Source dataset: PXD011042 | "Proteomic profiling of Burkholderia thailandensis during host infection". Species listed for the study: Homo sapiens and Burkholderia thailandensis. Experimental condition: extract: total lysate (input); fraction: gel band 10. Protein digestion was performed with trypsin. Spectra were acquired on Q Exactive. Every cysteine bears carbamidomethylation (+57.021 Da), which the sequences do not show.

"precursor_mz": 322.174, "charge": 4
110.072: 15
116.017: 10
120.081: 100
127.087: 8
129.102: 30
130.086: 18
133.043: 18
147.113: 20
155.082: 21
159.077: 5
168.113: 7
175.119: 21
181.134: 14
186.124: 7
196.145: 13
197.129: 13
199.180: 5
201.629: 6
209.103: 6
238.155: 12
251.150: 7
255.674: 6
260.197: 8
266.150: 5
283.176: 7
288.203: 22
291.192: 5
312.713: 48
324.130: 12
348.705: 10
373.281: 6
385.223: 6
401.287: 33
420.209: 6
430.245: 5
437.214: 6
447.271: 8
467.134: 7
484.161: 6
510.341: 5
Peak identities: 147.113 is y(1) +K, 260.197 is y(2) +L, 373.281 is y(3) +L, 510.341 is y(4) +H, 255.674 is y(4)²⁺, 291.192 is y(5)²⁺ +A, 348.705 is y(6)²⁺ +D, 186.124 is b(2) +KG, 283.176 is b(3) +P, 430.245 is b(4) +F, 129.102 is y(1)-H2O, 130.086 is y(1)-NH3, 420.209 is y(7)-NH3²⁺, 168.113 is b(2)-H2O, 266.150 is b(3)-NH3, 127.087 is internal-GP-CO, 155.082 is internal-GP, 209.103 is internal-AH, 251.150 is internal-HL, 324.130 is internal-DAH, 437.214 is internal-DAHL, 484.161 is internal-CDAH, 110.072 is Imm-H, 120.081 is Imm-F, 133.043 is Imm-C(cam)
Peptide matches:
#1 KGPFCDAHLLK, probability 99%
Modifications: only the fixed ones | Molecular formula: C58H92N16O15S | Calculated mass: 1284.6649 Da | Matched intensity: 61% | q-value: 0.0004 | Protein: Small ribosomal subunit protein uS19 (rpsS, Q2SU31) | Residues: 7-17 | Observed mass: 1284.667 Da | Residues the ladder does not order: K1-G2